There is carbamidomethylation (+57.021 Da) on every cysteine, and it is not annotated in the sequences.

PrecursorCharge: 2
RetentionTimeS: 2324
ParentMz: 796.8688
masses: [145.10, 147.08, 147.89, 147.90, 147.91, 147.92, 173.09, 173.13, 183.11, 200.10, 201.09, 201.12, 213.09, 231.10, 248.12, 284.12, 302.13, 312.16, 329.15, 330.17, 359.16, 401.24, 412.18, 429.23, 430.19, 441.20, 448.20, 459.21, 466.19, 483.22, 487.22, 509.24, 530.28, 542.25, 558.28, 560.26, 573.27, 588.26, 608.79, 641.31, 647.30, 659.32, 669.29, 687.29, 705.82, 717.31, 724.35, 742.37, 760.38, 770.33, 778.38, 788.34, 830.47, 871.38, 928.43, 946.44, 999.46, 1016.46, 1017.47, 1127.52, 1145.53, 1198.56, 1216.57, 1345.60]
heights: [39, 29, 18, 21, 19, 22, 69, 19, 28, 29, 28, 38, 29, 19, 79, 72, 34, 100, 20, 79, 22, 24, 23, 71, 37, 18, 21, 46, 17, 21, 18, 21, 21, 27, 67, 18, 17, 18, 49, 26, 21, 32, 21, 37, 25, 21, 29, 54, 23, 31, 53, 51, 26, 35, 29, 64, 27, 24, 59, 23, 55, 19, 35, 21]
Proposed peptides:
* VTEVETTGEAQAETAG | secure, 99%
Modifications: none | Elemental formula: C64H105N17O30 | Precursor mass error: +1.1 ppm | Matched intensity: 69% | Cleavages seen: 12 of 15 | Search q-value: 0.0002 | Source protein: Small ribosomal subunit protein uS2 (rpsB, Q3ZZC1) | Residues: 230-245 | Residues whose order the peaks leave open: V1-T2, G8-E9, A15-G16
Assignments: b3-H2O at 312.16 | b3 at 330.17 | y3 at 248.12 | internal-AET-H2O at 284.12 | b4 at 429.23 | internal-TA at 173.09 | b5 at 558.28 | b9 at 946.44 | b10 at 1017.47 | b11 at 1145.53 | b7-H2O at 742.37 | internal-TEVE at 459.21 | internal-TA-CO at 145.10 | b2 at 201.12 | y5-H2O at 430.19 | b12 at 1216.57 | internal-AET at 302.13 | b6 at 659.32 | b9-H2O at 928.43 | internal-TE-H2O at 213.09 | y2 at 147.08 | internal-AQ at 200.10 | internal-EA at 201.09 | b2-H2O at 183.11 | b10-H2O at 999.46 | b6-H2O at 641.31 | a4 at 401.24 | b7 at 760.38 | b11-H2O at 1127.52 | y4-H2O at 359.16 | b13 at 1345.60 | a5 at 530.28 | y7 at 647.30 | y5 at 448.20 | internal-EAQ at 329.15 | internal-TE at 231.10 | b12-H2O at 1198.56 | a2 at 173.13

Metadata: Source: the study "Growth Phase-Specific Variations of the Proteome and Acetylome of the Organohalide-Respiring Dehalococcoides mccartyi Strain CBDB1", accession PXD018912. The specimen is from Dehalococcoides mccartyi CBDB1. The study examines how the proteome and the lysine acetylome of the organohalide-respiring bacterium Dehalococcoides mccartyi strain CBDB1 change across growth phases when it grows on 1,2,3-trichlorobenzene. Triplicate cultures were harvested in exponential and stationary phase. A second experiment also covered the inoculum and a control culture without electron acceptor, alongside transcript quantification of reductive dehalogenase genes. Experimental condition: strain: CBDB1; material: cells; medium: carbonate-buffered synthetic medium with acetate, hydrogen and 1,2,3-trichlorobenzene. Enzyme: trypsin.